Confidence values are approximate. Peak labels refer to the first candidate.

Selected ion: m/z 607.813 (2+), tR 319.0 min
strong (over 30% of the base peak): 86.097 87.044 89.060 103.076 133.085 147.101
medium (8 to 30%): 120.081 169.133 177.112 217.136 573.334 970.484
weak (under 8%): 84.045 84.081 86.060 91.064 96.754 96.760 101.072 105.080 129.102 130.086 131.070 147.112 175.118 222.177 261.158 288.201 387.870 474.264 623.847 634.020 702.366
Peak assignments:
ion	m/z
imm. E-H2O	84.045
imm. L/I	86.097
y1	175.118
a2	217.136
y2	288.201
y4	474.264
y5	573.334
y6	702.366
y9	970.484
Rank 1: LMGPNEVGELR
Assignment confidence: 99%
Formula: C51H87N15O17S
Matched intensity: 19%
Bonds covered: 6 of 10
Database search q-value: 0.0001
Source protein: 4-coumarate--CoA ligase (TRIADDRAFT_37979, B3S1W0)
Neutral mass: 1213.611 Da
Stretches of unproven order: L1-M2, G3-N5, G8-E9

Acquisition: Organism: Trichoplax sp. H2. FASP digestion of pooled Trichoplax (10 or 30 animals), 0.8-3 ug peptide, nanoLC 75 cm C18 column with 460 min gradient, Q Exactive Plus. Conditions of this sample: material: whole animals. Proteins were cut into peptides with trypsin. MS/MS fragmentation: HCD.